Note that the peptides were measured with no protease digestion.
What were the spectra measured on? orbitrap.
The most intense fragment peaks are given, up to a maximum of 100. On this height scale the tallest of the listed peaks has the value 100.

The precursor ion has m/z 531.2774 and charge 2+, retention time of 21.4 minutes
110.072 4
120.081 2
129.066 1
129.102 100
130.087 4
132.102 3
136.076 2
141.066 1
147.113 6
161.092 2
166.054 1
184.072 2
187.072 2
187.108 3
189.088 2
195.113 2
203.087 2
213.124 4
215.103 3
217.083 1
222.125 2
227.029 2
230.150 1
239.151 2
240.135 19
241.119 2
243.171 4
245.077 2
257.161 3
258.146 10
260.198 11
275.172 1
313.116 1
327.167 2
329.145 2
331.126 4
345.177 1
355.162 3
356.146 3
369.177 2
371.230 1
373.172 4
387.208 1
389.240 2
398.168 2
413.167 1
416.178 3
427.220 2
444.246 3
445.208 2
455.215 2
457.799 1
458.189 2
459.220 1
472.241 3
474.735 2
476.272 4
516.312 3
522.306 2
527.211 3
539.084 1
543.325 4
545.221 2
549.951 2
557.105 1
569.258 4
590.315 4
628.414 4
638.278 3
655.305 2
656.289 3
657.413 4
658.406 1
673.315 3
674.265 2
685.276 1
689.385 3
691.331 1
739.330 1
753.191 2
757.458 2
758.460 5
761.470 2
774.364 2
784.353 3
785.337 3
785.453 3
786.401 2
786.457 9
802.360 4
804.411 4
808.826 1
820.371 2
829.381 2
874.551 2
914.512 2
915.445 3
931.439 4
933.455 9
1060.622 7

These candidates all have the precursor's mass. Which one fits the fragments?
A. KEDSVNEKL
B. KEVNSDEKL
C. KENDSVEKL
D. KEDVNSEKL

Option D. Matched b and y ions: 10 for A, 8 for B, 8 for C and 13 for D.

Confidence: confident, 99%
Ions assigned: 132.102 = y1, 260.198 = y2, 389.240 = y3, 476.272 = y4, 590.315 = y5, 689.385 = y6, 804.411 = y7, 933.455 = y8, 258.146 = b2, 373.172 = b3, 472.241 = b4, 673.315 = b6, 802.360 = b7, 243.171 = y2-NH3, 371.230 = y3-H2O, 786.401 = y7-H2O, 915.445 = y8-H2O, 240.135 = b2-H2O, 241.119 = b2-NH3, 355.162 = b3-H2O, 356.146 = b3-NH3, 455.215 = b4-NH3, 569.258 = b5-NH3, 655.305 = b6-H2O, 656.289 = b6-NH3, 784.353 = b7-H2O, 785.337 = b7-NH3, 230.150 = a2, 345.177 = a3, 444.246 = a4, 774.364 = a7, 313.116 = int(NSE-H2O), 329.145 = int(DVN), 331.126 = int(NSE), 416.178 = int(DVNS), 458.189 = int(EDVN), 459.220 = int(NSEK)